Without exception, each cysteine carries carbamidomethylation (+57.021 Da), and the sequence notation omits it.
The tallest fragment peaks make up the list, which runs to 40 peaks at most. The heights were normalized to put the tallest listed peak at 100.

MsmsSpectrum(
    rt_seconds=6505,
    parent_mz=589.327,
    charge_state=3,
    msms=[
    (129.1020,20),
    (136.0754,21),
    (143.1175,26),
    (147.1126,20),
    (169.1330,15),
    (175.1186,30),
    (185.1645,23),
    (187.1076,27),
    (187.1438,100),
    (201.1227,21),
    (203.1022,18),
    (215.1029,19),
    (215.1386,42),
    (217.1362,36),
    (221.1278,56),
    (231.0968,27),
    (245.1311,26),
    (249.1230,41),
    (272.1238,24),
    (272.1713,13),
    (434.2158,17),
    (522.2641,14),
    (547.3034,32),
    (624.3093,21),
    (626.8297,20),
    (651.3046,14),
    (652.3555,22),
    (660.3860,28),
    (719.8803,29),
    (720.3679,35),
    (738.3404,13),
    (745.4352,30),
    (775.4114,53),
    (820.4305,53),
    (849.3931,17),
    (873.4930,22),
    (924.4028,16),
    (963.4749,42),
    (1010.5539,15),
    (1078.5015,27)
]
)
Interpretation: TLISVGGQHQGVFGLPR
ID confidence: confident, 99%
Mods: none
Molecular formula: C79H128N24O22
Monoisotopic mass: 1764.9635 Da
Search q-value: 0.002
Protein match: Palmitoyl-protein thioesterase 1 (Ppt1, O88531)
Position in protein: 135-151
Species: Mus musculus
Observed mass: 1764.959 Da
Order taken from the database: T1-L2, S4-V5, G6-Q8, G11-L15
Peak assignments: y1 = 175.1186, a2 = 187.1438, b2 = 215.1386, y2 = 272.1713, y12++ = 626.8297, y14++ = 719.8803, y7 = 745.4352, y8 = 873.4930, y9 = 1010.5539

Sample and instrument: Species of origin: Mus musculus. The sample: genotype: wild type. Proteins were proteolysed with trypsin. Mass spectrometer Q Exactive Plus, fragmentation HCD.